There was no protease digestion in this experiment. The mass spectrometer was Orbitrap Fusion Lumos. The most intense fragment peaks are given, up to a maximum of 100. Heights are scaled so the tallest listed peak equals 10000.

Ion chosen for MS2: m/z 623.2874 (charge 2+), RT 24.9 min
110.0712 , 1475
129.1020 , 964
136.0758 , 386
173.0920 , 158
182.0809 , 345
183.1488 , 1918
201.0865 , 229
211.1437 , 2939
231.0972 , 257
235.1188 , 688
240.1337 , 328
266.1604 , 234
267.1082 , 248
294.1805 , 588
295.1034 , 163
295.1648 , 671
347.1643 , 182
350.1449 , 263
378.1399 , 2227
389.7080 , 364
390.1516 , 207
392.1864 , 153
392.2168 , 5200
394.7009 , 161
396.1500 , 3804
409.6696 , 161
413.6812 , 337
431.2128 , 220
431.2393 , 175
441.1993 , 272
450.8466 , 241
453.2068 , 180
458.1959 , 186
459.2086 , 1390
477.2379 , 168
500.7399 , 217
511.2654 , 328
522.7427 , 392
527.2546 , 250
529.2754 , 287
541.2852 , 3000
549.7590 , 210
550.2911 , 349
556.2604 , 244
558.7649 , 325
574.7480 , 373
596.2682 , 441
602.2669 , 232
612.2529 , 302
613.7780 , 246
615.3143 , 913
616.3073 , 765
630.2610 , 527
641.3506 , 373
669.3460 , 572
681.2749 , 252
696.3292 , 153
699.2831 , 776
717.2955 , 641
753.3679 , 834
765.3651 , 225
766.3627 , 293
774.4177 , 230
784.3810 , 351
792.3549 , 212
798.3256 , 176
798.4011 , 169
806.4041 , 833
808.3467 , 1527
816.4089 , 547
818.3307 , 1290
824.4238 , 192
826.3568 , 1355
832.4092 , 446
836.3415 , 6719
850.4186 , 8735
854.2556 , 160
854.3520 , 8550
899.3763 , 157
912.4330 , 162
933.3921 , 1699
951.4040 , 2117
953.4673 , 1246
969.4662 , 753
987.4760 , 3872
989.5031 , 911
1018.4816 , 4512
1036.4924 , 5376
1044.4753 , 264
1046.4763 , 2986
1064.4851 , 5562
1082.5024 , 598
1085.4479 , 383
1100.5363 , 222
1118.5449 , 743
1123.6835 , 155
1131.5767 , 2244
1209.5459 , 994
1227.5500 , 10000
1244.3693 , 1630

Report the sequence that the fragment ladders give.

Precursor m/z 623.2874, charge 2+, neutral mass 1244.560 Da.

y ladder as read from the C-terminus, with water plus a proton (19.018) as the base:
y1 182.0809: +163.0631 = Y
y2 295.1648: +113.0839 = L/I
y3 392.2168: +97.0520 = P
y4 529.2754: +137.0586 = H
y5 616.3073: +87.0319 = S
y6 753.3679: +137.0606 = H
y7 850.4186: +97.0507 = P
y8 987.4760: +137.0574 = H
From the end of the y ladder to the whole peptide (MH+): 258.09 = perhaps E + E

The b series is read from the N-terminus and starts from a proton (1.007):
b(n) 396.1500: +395.1427 = unidentified residues
b(n) 630.2610: +234.1110 = a gap that fits A + Y, or F + S, or H + P (order open)
b(n) 717.2955: +87.0345 = S
b(n) 854.3520: +137.0565 = H
b(n) 951.4040: +97.0520 = P
b(n) 1064.4851: +113.0811 = L/I
Taking water and the last b ion from MH+ leaves 163.07 = Y

What the steps support is [258.09 Da]HPHSHPLY; they leave the rest open. Read L as L or I.

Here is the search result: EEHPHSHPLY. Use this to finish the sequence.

EE accounts for the 258.09 gap (calc. 258.085).
Whole peptide: calculated 1244.557 Da, measured 1244.560.

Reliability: 99%
Peak assignments:
182.08 → y(1)
295.16 → y(2)
392.22 → y(3)
529.28 → y(4)
616.31 → y(5)
753.37 → y(6)
850.42 → y(7)
987.48 → y(8)
558.76 → y(9)++
396.15 → b(3)
630.26 → b(5)
717.30 → b(6)
854.35 → b(7)
951.40 → b(8)
1064.49 → b(9)
511.27 → y(4)-H2O
832.41 → y(7)-H2O
969.47 → y(8)-H2O
549.76 → y(9)-H2O++
378.14 → b(3)-H2O
612.25 → b(5)-H2O
699.28 → b(6)-H2O
350.14 → b(6)-H2O++
836.34 → b(7)-H2O
933.39 → b(8)-H2O
1046.48 → b(9)-H2O
231.10 → a(2)
602.27 → a(5)
826.36 → a(7)
1036.49 → a(9)
183.15 → internal-PL-CO
211.14 → internal-PL
235.12 → internal-HP
267.11 → internal-EH
459.21 → internal-HPHS
556.26 → internal-PHSHP
669.35 → internal-PHSHPL
110.07 → immonium H
136.08 → immonium Y